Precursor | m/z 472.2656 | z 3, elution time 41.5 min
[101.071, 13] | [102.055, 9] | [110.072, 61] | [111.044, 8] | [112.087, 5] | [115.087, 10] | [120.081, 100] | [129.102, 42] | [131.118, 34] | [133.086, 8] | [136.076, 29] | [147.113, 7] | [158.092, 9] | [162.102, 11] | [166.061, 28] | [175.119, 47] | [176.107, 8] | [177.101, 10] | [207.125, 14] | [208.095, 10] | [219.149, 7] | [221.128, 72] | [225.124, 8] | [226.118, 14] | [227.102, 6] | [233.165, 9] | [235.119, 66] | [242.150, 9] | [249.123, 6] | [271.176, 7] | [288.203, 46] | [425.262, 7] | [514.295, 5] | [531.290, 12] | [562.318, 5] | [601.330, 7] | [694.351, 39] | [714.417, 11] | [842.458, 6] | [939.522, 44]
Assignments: 101.071: imm. Q; 102.055: imm. E; 110.072: imm. H; 112.087: imm. R-NH3; 158.092: y1-NH3; 175.119: y1; 225.124: b2-NH3; 242.150: b2; 271.176: y2-NH3; 288.203: y2; 514.295: y4; 601.330: y5; 714.417: y6; 939.522: y8
Shortlist:
1. LQPHPQLSPEIR [very strong]
Mods: none | Elemental formula: C63H103N19O18 | Calculated monoisotopic mass: 1413.7728 Da | Error: +1.5 ppm | Share of listed intensity explained: 33% | Backbone bonds with an ion: 7 of 11 | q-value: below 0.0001 | From protein: Bystin (BYSL, Q13895) | Location: 407-418 | Taxon: Homo sapiens

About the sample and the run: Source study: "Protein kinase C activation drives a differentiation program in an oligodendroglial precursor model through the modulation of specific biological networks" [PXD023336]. The sample analysed here came from Homo sapiens. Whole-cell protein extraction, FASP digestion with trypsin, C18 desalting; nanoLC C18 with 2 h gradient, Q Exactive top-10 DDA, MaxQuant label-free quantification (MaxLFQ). The digestion used trypsin. Measured on Q Exactive (HCD).